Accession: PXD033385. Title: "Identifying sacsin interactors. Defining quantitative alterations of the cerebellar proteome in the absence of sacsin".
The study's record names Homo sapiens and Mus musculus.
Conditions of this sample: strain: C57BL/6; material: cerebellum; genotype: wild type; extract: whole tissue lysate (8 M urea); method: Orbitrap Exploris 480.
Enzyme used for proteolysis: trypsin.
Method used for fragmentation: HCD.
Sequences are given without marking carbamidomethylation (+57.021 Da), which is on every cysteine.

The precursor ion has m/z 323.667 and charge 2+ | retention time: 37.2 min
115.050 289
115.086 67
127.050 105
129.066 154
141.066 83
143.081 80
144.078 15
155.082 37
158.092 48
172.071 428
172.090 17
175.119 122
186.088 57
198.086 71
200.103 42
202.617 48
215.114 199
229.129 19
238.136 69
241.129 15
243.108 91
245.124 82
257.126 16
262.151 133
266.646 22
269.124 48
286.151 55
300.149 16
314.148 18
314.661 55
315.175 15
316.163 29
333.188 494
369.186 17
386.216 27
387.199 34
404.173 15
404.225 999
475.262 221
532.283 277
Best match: (+43.01)-AGAATGR, 90%
Modifications: carbamylation on the N-terminus
Intensity explained: 85%
Bond coverage: 5 of 6
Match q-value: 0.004
Source protein: ATP synthase F(1) complex subunit beta, mitochondrial (ATP5F1B, P06576)
Protein positions: 56-62
Protein's organism: Homo sapiens
Labelled peaks:
115.050 289 b1
115.086 67 int. AA-CO
127.050 105 ?
129.066 154 int. GA
141.066 83 ?
143.081 80 int. AA
144.078 15 a2
155.082 37 ?
158.092 48 y1-NH3
172.071 428 b2
172.090 17 ?
175.119 122 y1
186.088 57 ?
198.086 71 ?
200.103 42 int. GAA
202.617 48 y4++
215.114 199 a3
229.129 19 y5-H2O++
238.136 69 y5++
241.129 15 ?
243.108 91 b3
245.124 82 ?
257.126 16 ?
262.151 133 ?
266.646 22 y6++
269.124 48 ?
286.151 55 a4
300.149 16 ?
314.148 18 b4
314.661 55 p-H2O++
315.175 15 y3-H2O
316.163 29 y3-NH3
333.188 494 y3
369.186 17 ?
386.216 27 y4-H2O
387.199 34 y4-NH3
404.173 15 ?
404.225 999 y4
475.262 221 y5
532.283 277 y6